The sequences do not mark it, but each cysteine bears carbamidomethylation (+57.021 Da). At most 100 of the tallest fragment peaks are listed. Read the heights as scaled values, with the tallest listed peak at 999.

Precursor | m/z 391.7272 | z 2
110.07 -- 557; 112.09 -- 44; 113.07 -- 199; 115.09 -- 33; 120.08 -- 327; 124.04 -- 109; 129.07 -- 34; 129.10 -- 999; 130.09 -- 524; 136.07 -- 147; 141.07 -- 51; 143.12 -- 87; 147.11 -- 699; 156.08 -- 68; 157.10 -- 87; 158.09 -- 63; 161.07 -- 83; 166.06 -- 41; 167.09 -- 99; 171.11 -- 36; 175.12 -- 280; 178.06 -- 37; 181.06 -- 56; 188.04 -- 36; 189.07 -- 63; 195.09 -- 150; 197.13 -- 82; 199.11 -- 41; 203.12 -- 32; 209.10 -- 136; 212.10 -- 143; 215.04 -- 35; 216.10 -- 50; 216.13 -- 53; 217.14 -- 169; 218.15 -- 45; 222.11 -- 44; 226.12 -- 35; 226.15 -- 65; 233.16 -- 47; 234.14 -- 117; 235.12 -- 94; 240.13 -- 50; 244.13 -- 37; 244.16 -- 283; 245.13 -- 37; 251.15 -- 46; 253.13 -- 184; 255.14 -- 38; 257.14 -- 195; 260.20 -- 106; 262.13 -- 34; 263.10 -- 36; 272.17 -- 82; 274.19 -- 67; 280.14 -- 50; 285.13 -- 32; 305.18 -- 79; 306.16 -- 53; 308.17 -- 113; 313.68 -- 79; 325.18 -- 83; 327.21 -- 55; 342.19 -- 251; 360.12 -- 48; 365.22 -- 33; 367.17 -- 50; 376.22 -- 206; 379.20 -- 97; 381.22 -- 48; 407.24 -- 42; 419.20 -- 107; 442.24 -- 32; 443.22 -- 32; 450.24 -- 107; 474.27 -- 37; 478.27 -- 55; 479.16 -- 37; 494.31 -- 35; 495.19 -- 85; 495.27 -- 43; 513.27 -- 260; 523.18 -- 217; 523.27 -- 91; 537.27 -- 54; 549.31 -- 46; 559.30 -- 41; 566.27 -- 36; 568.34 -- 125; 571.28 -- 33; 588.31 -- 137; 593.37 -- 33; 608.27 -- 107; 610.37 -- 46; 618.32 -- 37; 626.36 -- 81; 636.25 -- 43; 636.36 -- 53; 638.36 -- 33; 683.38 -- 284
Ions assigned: 129.10 -> a2 | 147.11 -> y1 | 110.07 -> imm. H | 130.09 -> y1-NH3 | 683.38 -> y7 | 513.27 -> y5 | 342.19 -> y7(2+) | 376.22 -> y4 | 257.14 -> y5(2+) | 209.10 -> int HA | 234.14 -> y2 | 308.17 -> int GLH | 143.12 -> int GL-CO | 157.10 -> b2 | 626.36 -> y6 | 305.18 -> y3 | 313.68 -> y6(2+) | 478.27 -> b5 | 216.13 -> y2-H2O | 367.17 -> int HAAS | 549.31 -> b6 | 251.15 -> int LH | 495.27 -> y5-H2O | 407.24 -> b4 | 171.11 -> int GL
Suggested sequence: VGLHAASK (confidence 0.99)
Modified residues: none | Precursor mass error: -6.1 ppm | Protein match: Histone-lysine N-methyltransferase EHMT1 (EHMT1, Q9H9B1) | Observed mass: 781.440 Da | Specificity: one end was not made by the enzyme

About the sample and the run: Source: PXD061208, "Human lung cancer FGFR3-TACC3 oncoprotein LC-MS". Organism of origin: Homo sapiens. The digest was prepared with trypsin. MS instrument: Orbitrap Exploris 480 | fragmentation: HCD.